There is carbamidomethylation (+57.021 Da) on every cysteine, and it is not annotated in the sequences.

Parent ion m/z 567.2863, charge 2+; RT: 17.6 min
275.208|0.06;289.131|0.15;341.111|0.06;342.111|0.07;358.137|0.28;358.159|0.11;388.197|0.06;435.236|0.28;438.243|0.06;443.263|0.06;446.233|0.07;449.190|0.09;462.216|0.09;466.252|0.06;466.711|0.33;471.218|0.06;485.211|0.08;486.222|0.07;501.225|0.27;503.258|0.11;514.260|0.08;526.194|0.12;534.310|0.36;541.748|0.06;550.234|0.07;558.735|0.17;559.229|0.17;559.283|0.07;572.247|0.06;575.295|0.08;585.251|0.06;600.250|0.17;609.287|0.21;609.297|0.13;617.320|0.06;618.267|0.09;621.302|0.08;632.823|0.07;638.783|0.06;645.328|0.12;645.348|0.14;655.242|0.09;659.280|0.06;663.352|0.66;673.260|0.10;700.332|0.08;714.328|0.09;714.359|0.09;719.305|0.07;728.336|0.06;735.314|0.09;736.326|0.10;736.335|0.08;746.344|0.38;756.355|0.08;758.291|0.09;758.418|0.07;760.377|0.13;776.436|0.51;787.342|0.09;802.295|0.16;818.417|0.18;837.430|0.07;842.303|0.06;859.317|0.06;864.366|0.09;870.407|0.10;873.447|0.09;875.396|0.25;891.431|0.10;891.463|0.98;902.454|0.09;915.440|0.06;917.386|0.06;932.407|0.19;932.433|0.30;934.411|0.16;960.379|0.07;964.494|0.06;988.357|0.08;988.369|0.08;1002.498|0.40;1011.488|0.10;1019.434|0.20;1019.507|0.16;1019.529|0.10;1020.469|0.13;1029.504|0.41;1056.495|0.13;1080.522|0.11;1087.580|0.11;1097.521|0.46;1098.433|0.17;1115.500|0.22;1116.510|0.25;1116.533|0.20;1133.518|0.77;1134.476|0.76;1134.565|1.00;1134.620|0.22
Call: NQDIEVCKK
Conf.: 0.99
Formula: C46H80N14O17S; Precursor error: +3.0 ppm; Explained intensity: 25%; Backbone bonds with an ion: 7 of 8; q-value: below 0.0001; Observed mass: 1132.558 Da; Order not shown by the fragments: none
Peaks accounted for: 275.208 -> y2, 341.111 -> b3-NH3, 358.137 -> b3, 358.159 -> internal DIE, 435.236 -> y3, 446.233 -> y7²⁺, 471.218 -> b4, 486.222 -> internal QDIE, 534.310 -> y4, 645.348 -> y5-H2O, 663.352 -> y5, 758.418 -> y6-H2O, 776.436 -> y6, 873.447 -> y7-H2O, 891.463 -> y7, 1002.498 -> y8-NH3, 1019.529 -> y8

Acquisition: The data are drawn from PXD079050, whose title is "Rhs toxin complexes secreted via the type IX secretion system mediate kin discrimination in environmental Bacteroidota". In terms of species, the sample is from Chryseobacterium nematophagum. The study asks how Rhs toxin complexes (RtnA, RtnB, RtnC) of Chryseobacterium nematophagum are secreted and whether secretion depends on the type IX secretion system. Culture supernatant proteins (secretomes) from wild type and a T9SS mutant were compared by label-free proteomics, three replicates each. Experimental condition: material: culture supernatant (secreted proteins); time: overnight culture; extract: TCA precipitation. The peptides come from proteins digested with trypsin. Measured on timsTOF HT.